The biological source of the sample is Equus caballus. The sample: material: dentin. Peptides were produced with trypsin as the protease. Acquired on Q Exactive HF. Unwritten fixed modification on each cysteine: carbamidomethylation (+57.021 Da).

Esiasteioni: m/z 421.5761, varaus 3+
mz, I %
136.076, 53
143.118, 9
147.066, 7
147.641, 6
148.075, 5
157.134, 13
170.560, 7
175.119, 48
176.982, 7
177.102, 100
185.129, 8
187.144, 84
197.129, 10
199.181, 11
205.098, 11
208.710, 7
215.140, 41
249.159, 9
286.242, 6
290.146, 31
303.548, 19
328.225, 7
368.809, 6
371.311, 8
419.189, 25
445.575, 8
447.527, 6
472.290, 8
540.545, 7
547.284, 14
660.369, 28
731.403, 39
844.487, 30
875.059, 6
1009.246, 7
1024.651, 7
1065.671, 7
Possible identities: {"GFTLIALKEN[+0.9840]R": "99%"}
Elemental formula: C57H95N15O17 | Calculated monoisotopic mass: 1261.7030 Da | Share of listed intensity explained: 69% | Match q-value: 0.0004 | From protein: Spondin-1 (SPON1, F6TRQ6) | Organism: Equus caballus
Peak labels: 157.134 = int IA-CO, 175.119 = y1, 177.102 = a2, 185.129 = int IA, 187.144 = int TL-CO, 197.129 = int TL-H2O, 205.098 = b2, 215.140 = int TL, 290.146 = y2, 328.225 = int TLI, 419.189 = y3, 547.284 = y4, 660.369 = y5, 731.403 = y6, 844.487 = y7